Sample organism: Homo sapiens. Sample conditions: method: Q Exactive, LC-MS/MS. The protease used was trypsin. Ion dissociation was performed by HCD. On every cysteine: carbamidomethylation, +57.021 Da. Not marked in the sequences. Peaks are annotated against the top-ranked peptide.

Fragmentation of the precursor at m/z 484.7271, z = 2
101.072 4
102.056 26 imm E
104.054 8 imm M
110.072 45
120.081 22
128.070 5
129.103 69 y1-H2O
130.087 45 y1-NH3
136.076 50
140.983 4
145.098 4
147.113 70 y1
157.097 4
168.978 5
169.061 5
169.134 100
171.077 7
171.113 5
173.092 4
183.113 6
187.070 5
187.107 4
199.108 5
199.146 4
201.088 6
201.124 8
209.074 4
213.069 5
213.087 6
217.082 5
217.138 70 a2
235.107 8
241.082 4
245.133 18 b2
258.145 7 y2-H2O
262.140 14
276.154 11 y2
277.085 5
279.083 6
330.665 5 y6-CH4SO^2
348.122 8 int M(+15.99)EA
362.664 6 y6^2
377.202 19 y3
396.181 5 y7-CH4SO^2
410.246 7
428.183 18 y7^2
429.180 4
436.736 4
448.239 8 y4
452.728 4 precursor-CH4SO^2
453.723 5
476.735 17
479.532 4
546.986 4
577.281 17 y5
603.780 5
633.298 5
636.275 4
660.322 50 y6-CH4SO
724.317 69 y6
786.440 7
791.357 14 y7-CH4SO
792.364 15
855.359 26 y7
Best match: LMM(+15.99)EATEK
P(correct): 99%
PTMs: oxidation on M3
Calculated mass: 967.4355 Da
Precursor error: +4.3 ppm
Share of listed intensity explained: 56%
Bonds covered: 7 of 7
Source protein: Dimethylaniline monooxygenase [N-oxide-forming] 4 (FMO4, P31512)
Residues: 404-411
Organism: Homo sapiens